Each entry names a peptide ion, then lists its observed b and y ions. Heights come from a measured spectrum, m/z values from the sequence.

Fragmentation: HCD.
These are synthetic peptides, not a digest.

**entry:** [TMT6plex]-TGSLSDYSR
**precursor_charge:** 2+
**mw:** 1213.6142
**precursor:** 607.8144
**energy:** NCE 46
# MZ	INTENSITY [%]	label
175.12	88.0	y1
262.15	16.0	y2
314.14	3.0	y5(2+)
331.22	17.0	b1
388.24	15.0	b2
425.21	100.0	y3
475.27	59.0	b3
540.24	6.0	y4
588.36	22.0	b4
627.27	7.0	y5
675.39	12.0	b5
740.36	3.0	y6
790.41	53.0	b6
827.39	3.0	y7
884.41	8.0	y8
1040.51	5.0	b8

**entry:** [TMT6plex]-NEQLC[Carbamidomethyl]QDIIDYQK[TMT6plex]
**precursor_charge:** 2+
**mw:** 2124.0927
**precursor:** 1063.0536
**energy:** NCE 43
# MZ	INTENSITY [%]	label
344.21	68.0	b1
376.28	58.0	y1
473.26	100.0	b2
504.33	21.0	y2
601.31	82.0	b3
667.40	32.0	y3
714.40	26.0	b4
782.42	14.0	y4
874.43	9.0	b5
891.45	4.0	y12(2+)
895.51	5.0	y5
1117.51	18.0	b7

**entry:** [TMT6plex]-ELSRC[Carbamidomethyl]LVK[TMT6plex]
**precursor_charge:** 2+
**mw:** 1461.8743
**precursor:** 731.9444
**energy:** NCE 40
# MZ	INTENSITY [%]	label
359.21	63.0	b1
376.28	100.0	y1
472.30	21.0	b2
475.34	25.0	y2
552.84	31.0	y7(2+)
559.33	22.0	b3
588.43	15.0	y3
715.43	19.0	b4
748.46	31.0	y4
875.46	9.0	b5
1087.61	36.0	b7
1104.68	14.0	y7

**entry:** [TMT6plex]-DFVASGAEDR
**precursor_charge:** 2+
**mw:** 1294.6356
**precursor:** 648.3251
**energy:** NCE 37
# MZ	INTENSITY [%]	label
175.12	100.0	y1
290.15	51.0	y2
345.20	59.0	b1
419.19	3.0	y3
490.23	2.0	y4
492.27	44.0	b2
547.25	8.0	y5
591.33	47.0	b3
634.28	11.0	y6
662.37	31.0	b4
705.32	23.0	y7
749.40	17.0	b5
804.38	17.0	y8
806.42	28.0	b6
877.46	22.0	b7
951.45	49.0	y9
1006.50	16.0	b8
1121.53	24.0	b9

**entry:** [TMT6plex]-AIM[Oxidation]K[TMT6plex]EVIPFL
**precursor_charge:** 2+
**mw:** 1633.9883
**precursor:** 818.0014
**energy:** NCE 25
# MZ	INTENSITY [%]	label
279.17	3.0	y2
301.21	2.0	b1
376.22	30.0	y3
414.29	2.0	b2
489.31	3.0	y4
524.32	4.0	b5(2+)
573.85	16.0	b6(2+)
630.39	100.0	b7(2+)
678.92	3.0	b8(2+)
752.45	11.0	b9(2+)
1146.70	3.0	b6
1259.78	12.0	b7

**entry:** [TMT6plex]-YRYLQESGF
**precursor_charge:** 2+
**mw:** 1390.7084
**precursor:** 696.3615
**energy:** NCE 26
# MZ	INTENSITY [%]	label
166.09	32.0	y1
223.11	27.0	y2
310.14	20.0	y3
393.23	12.0	b1
413.24	6.0	b4(2+)
439.18	6.0	y4
477.27	20.0	b5(2+)
541.80	99.0	b6(2+)
549.33	12.0	b2
567.24	6.0	y5
585.31	100.0	b7(2+)
613.82	86.0	b8(2+)
712.40	10.0	b3
825.48	19.0	b4
953.54	20.0	b5
999.49	11.0	y8
1082.58	26.0	b6
1169.62	11.0	b7
1226.64	16.0	b8

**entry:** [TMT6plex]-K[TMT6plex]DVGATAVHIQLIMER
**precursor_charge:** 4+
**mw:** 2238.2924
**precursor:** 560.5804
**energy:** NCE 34
# MZ	INTENSITY [%]	label
175.12	13.0	y1
294.22	2.0	b1(2+)
304.16	1.0	y2
351.73	14.0	b2(2+)
401.27	3.0	b3(2+)
429.78	1.0	b4(2+)
435.20	5.0	y3
446.60	34.0	b9(3+)
451.76	1.0	y7(2+)
465.29	2.0	b5(2+)
484.30	8.0	b10(3+)
515.82	12.0	b6(2+)
520.29	11.0	y8(2+)
526.98	24.0	b11(3+)
548.29	13.0	y4
551.34	70.0	b7(2+)
564.68	12.0	b12(3+)
569.82	1.0	y9(2+)
600.87	100.0	b8(2+)
602.37	7.0	b13(3+)
661.37	19.0	y5
669.40	14.0	b9(2+)
689.07	2.0	b15(3+)
719.90	1.0	y13(2+)
725.94	2.0	b10(2+)
769.43	2.0	y14(2+)
789.43	29.0	y6
902.51	13.0	y7
1039.57	2.0	y8
1101.67	1.0	b7
1200.74	2.0	b8

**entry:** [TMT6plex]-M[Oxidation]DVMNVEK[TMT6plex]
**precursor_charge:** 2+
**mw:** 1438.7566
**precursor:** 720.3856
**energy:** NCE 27
# MZ	INTENSITY [%]	label
376.28	100.0	y1
377.21	35.0	b1
492.23	71.0	b2
505.32	63.0	y2
591.30	40.0	b3
604.39	21.0	y3
718.43	43.0	y4
722.34	31.0	b4
836.38	16.0	b5
849.47	70.0	y5
935.45	14.0	b6
948.54	72.0	y6
1063.57	32.0	y7
1064.50	35.0	b7

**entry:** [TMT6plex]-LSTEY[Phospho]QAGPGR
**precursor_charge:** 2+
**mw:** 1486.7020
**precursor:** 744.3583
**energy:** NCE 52
# MZ	INTENSITY [%]	label
175.12	100.0	y1
229.13	10.0	y5(2+)
232.14	11.0	y2
329.19	35.0	y3
343.25	60.0	b1
386.21	42.0	y4
430.29	39.0	b2
457.25	24.0	y5
531.33	32.0	b3
585.31	9.0	y6
660.38	72.0	b4
903.41	9.0	b5

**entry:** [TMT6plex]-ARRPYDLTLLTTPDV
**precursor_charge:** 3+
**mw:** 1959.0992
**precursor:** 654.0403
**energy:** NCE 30
# MZ	INTENSITY [%]	label
118.09	4.0	y1
233.11	7.0	y2
330.17	100.0	y3
431.21	8.0	y4
494.78	22.0	b6(2+)
601.85	3.0	b8(2+)
613.41	1.0	b3
658.39	17.0	b9(2+)
714.93	24.0	b10(2+)
765.45	19.0	b11(2+)
815.98	39.0	b12(2+)
922.02	13.0	b14(2+)

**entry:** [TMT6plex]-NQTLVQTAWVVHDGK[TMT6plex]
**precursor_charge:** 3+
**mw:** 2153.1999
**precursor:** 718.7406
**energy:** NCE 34
# MZ	INTENSITY [%]	label
343.20	86.0	y4(2+)
344.21	6.0	b1
376.28	20.0	y1
392.73	26.0	y5(2+)
433.30	94.0	y2
442.26	9.0	y6(2+)
472.27	9.0	b2
535.30	12.0	y7(2+)
548.32	91.0	y3
570.82	2.0	y8(2+)
573.32	22.0	b3
621.35	3.0	y9(2+)
685.38	100.0	y4
686.40	94.0	b4
784.45	67.0	y5
785.47	77.0	b5
861.46	6.0	b13(2+)
883.52	21.0	y6
913.53	21.0	b6
1014.58	11.0	b7
1069.60	11.0	y7
1085.62	36.0	b8
1241.68	4.0	y9
1271.69	8.0	b9
1370.76	6.0	b10
1469.83	4.0	b11

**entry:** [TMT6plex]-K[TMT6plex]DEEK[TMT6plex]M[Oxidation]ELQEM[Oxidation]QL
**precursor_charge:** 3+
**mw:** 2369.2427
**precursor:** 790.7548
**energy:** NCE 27
# MZ	INTENSITY [%]	label
260.16	46.7	y2
294.22	10.0	b1(2+)
351.73	100.0	b2(2+)
407.20	43.3	y3
416.25	20.0	b3(2+)
480.77	16.7	b4(2+)
536.24	10.0	y4
587.43	3.3	b1
659.40	20.0	b5(2+)
664.30	10.0	y5
702.46	6.7	b2
732.92	16.7	b6(2+)
777.38	10.0	y6
797.44	43.3	b7(2+)
853.98	43.3	b8(2+)
918.01	60.0	b9(2+)
960.54	6.7	b4
982.53	60.0	b10(2+)
1056.05	46.7	b11(2+)
1120.08	3.3	b12(2+)

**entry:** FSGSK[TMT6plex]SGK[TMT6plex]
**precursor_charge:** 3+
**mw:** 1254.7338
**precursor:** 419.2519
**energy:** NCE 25
# MZ	INTENSITY [%]	label
235.11	15.0	b2
260.67	2.0	y3(2+)
368.71	3.0	b5(2+)
376.28	6.0	y1
433.30	13.0	y2
439.30	16.0	y4(2+)
482.81	15.0	y5(2+)
511.32	100.0	y6(2+)
520.33	26.0	y3
554.84	68.0	y7(2+)

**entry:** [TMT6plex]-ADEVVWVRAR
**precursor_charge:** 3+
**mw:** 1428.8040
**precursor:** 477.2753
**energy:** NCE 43
# MZ	INTENSITY [%]	label
175.12	32.0	y1
246.16	16.0	y2
251.17	4.0	y4(2+)
301.21	8.0	b1
344.21	8.0	y5(2+)
393.74	8.0	y6(2+)
402.26	3.0	y3
416.23	61.0	b2
443.27	11.0	y7(2+)
501.33	6.0	y4
507.80	14.0	y8(2+)
545.28	100.0	b3
565.31	5.0	y9(2+)
592.83	2.0	b8(2+)
628.35	5.0	b9(2+)
644.35	38.0	b4
687.40	9.0	y5
743.41	11.0	b5
786.47	5.0	y6
885.54	1.0	y7
929.49	2.0	b6